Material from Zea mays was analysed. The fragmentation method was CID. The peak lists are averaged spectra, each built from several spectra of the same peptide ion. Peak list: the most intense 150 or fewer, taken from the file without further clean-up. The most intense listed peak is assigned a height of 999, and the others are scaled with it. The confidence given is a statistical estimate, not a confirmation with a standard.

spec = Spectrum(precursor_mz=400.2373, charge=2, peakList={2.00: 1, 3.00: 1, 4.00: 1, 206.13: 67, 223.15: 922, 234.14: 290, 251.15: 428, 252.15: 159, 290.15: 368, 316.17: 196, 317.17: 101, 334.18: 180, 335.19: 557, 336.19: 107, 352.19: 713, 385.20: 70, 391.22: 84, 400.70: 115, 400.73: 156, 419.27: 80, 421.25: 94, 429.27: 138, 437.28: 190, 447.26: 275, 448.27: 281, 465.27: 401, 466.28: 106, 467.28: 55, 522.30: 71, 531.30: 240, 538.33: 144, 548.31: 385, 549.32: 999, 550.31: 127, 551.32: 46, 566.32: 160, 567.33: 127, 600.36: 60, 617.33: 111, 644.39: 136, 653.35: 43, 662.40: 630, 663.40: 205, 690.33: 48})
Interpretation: HITLTSK
Confidence: high
Lower-ranked matches: none
Modifications: none; Chemical formula: C35H62N10O11; Bond coverage: 6 of 6; Residues whose order the peaks leave open: none
What each peak is: 223.15 = a2; 234.14 = y2; 251.15 = b2; 252.15 = b2 isotope; 317.17 = y3-H2O; 334.18 = b3-H2O; 335.19 = y3; 336.19 = y3 isotope; 352.19 = b3; 429.27 = ITLT internal; 437.28 = a4; 447.26 = b4-H2O; 448.27 = y4; 465.27 = b4; 466.28 = b4 isotope; 467.28 = b4 2nd isotope; 531.30 = y5-H2O; 538.33 = a5; 548.31 = b5-H2O; 549.32 = y5; 550.31 = y5 isotope; 551.32 = y5 2nd isotope; 566.32 = b5; 644.39 = y6-H2O; 653.35 = b6; 662.40 = y6; 663.40 = y6 isotope